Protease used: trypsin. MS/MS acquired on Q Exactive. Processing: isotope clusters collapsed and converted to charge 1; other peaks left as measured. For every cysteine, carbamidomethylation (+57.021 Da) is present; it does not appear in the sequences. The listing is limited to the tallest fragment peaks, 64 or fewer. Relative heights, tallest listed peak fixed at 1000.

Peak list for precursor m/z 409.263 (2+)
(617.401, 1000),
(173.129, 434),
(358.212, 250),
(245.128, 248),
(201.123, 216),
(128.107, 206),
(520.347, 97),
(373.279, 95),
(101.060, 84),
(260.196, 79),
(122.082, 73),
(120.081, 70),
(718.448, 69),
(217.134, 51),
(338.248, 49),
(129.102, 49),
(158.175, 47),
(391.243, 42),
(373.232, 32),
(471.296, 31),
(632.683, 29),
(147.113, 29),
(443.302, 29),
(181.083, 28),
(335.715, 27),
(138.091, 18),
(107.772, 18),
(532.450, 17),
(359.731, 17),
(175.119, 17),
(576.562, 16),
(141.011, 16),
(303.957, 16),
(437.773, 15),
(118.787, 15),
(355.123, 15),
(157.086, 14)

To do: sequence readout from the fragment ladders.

Precursor at m/z 409.263 and 2+, hence neutral mass 816.511 Da.

y series from the C-terminal end, starting value H2O + H+ (19.018):
y1 147.113: +128.095 = K
y2 260.196: +113.083 = L/I
y3 373.279: +113.083 = L/I
y4 520.347: +147.068 = F
y5 617.401: +97.054 = P
y6 718.448: +101.047 = T
End of the y ladder to MH+: 99.07 = V

The matching sequence is VTPFILK, which has a calculated mass of 816.511 Da. Note that the steps do not separate L from I.

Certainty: almost certain
Peaks accounted for:
y1: 147.113
y2: 260.196
y3: 373.279
y4: 520.347
y5: 617.401
y6: 718.448
y6(2+): 359.731
b2: 201.123
y1-18: 129.102
a2: 173.129
internal PF-28: 217.134
internal PF: 245.128
internal PFI: 358.212
internal PFIL: 471.296
imm. F: 120.081